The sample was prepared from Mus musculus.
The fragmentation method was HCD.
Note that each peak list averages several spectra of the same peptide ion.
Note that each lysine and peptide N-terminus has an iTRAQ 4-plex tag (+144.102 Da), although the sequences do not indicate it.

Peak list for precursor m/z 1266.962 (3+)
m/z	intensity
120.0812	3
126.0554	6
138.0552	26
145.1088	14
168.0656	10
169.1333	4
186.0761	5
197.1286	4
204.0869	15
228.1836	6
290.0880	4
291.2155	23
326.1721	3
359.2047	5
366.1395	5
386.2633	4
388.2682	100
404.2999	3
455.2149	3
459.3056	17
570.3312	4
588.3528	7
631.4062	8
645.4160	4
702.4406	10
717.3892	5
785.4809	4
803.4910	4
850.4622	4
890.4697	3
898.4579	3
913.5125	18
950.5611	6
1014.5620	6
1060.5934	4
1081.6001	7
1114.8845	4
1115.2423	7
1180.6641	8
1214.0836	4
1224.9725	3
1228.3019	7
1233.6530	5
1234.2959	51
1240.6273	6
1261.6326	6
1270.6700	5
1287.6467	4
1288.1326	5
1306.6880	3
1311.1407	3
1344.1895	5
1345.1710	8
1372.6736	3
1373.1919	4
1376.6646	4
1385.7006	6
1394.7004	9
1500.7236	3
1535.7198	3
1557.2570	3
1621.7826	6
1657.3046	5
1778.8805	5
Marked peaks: y1 (291.22); y2 (388.27); y3 (459.31); y4 (588.35); y5 (717.39); y7 (913.51); y8 (1014.56); b2 (359.20); b3 (631.41); b4 (702.44); b5 (803.49); b6 (950.56); b7 (1081.60); b8 (1180.66); y4-H2O (570.33); b5-H2O (785.48); b14-H3PO4++ (890.47); b20-H3PO4++ (1287.65); b21-H3PO4++ (1344.19); b22-H3PO4++ (1394.70); b27-H3PO4++ (1657.30); prec-H3PO4+++ (1234.30); internal PV-CO (169.13); internal PV (197.13); internal PVE (326.17); internal PVEE (455.21); imm(F) (120.08); cleaved tag (145.11); b20-H3PO4++ M+1 (1288.13)
Proposed peptide: VDKATFMVGS(ph)YGPRPEEYEFLTPVEEAPK
Estimated confidence: firm
Lower-ranked matches: nothing close
Calculated mass: 3797.8629 Da; Bonds covered: 14 of 28; From protein: Rho GDP-dissociation inhibitor 2 (Arhgdib, Q61599); Location: 135-163